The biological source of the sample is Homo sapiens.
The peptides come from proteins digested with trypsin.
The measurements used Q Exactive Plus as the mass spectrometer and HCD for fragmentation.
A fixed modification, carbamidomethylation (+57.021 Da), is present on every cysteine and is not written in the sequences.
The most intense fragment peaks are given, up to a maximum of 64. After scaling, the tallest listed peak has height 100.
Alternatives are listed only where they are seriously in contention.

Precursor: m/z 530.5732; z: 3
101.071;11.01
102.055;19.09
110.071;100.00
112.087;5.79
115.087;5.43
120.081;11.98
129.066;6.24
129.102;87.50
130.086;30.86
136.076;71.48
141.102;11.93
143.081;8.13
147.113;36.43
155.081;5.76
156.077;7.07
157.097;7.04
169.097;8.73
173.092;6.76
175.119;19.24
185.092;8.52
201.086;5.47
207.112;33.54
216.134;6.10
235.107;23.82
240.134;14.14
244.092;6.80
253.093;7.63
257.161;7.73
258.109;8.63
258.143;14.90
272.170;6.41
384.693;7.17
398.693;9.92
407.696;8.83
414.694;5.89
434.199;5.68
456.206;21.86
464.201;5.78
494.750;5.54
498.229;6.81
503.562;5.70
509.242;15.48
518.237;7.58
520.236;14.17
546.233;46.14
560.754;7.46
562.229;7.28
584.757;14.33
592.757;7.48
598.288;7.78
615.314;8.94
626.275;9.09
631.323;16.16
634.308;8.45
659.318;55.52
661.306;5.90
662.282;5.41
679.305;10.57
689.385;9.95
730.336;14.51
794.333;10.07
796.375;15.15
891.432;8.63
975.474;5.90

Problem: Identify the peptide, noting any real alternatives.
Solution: RMEELHN[+0.9840]QEM[+15.9949]QK, 0.99

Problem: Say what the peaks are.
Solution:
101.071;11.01 [imm Q]
102.055;19.09 [imm E]
110.071;100.00 [imm H]
112.087;5.79 [imm R-NH3]
115.087;5.43 [?]
120.081;11.98 [?]
129.066;6.24 [?]
129.102;87.50 [y1-H2O]
130.086;30.86 [y1-NH3]
136.076;71.48 [?]
141.102;11.93 [?]
143.081;8.13 [?]
147.113;36.43 [y1]
155.081;5.76 [?]
156.077;7.07 [?]
157.097;7.04 [?]
169.097;8.73 [?]
173.092;6.76 [?]
175.119;19.24 [?]
185.092;8.52 [?]
201.086;5.47 [?]
207.112;33.54 [?]
216.134;6.10 [?]
235.107;23.82 [?]
240.134;14.14 [?]
244.092;6.80 [?]
253.093;7.63 [?]
257.161;7.73 [y2-H2O]
258.109;8.63 [?]
258.143;14.90 [y2-NH3]
272.170;6.41 [?]
384.693;7.17 [?]
398.693;9.92 [b6(2+)]
407.696;8.83 [?]
414.694;5.89 [?]
434.199;5.68 [?]
456.206;21.86 [b7(2+)]
464.201;5.78 [?]
494.750;5.54 [?]
498.229;6.81 [?]
503.562;5.70 [?]
509.242;15.48 [precursor-CH4SO(3+)]
518.237;7.58 [a4]
520.236;14.17 [b8(2+)]
546.233;46.14 [b4]
560.754;7.46 [?]
562.229;7.28 [?]
584.757;14.33 [b9(2+)]
592.757;7.48 [?]
598.288;7.78 [?]
615.314;8.94 [?]
626.275;9.09 [?]
631.323;16.16 [a5]
634.308;8.45 [?]
659.318;55.52 [b5]
661.306;5.90 [?]
662.282;5.41 [y5-NH3]
679.305;10.57 [y5]
689.385;9.95 [?]
730.336;14.51 [y6-CH4SO]
794.333;10.07 [y6]
796.375;15.15 [b6]
891.432;8.63 [?]
975.474;5.90 [?]

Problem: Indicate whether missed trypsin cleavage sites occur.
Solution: Yes, 1: after R1.

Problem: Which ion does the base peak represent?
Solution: The identity of the m/z 110.071 peak is imm H: the immonium ion of histidine.

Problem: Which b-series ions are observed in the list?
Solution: b4, b5, b6, b7, b8 and b9.